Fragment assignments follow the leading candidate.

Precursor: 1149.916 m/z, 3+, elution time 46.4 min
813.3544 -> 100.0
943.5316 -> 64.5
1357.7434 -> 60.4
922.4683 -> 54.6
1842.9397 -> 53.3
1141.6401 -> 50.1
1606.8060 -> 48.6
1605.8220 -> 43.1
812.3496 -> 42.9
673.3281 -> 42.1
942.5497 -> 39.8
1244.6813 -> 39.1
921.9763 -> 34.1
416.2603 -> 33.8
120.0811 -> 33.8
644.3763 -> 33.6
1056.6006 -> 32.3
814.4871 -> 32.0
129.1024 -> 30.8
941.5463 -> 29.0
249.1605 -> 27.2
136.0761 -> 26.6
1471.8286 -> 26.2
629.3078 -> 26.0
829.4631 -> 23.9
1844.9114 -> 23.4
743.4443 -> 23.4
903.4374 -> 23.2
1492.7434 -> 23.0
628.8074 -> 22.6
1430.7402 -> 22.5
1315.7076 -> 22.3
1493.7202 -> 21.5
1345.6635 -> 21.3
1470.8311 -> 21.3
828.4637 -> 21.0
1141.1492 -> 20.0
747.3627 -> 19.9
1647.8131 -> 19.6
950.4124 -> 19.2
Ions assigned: y4 416.2603; y6 644.3763; y7 743.4443; y8 814.4871; y9 943.5316; y10 1056.6006; y12 1244.6813; y13 1315.7076; y14 1430.7402; y18 1842.9397; y18 2+ 921.9763; b10 903.4374; b16 1345.6635; b16 2+ 673.3281; b17 1492.7434; b18 1605.8220; y31-NH3 2+ 1493.7202; b15-H2O 2+ 628.8074; b15-NH3 2+ 629.3078; immonium F 120.0811
Match: KGGAMASSNVGGLSGAFIPVSEDAGMIEAVEVGALR
Estimated probability: 90%
Modified residues: none; Chemical formula: C147H243N41O50S2; Calculated mass: 3446.7174 Da; Bond coverage: 13 of 35; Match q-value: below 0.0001; Protein: UPF0210 protein MMP1427 (MMP1427, Q6LXC5); Organism: Methanococcus maripaludis; Measured neutral mass: 3446.726 Da; Residues whose order the peaks leave open: K1-V10, G11-A16, P19-E22, G25-M26, E31-V32, G33-R36

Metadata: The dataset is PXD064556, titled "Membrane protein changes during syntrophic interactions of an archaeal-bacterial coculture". Species listed for the study: Nitratidesulfovibrio vulgaris str. Hildenborough and Methanococcus maripaludis S2. Recorded for this sample: treatment: monoculture; material: whole cells; medium: CCMA medium, anaerobic, 37 °C; time: stationary phase. Cleaved with trypsin. Precursors were fragmented using HCD; instrument: Orbitrap Exploris 480.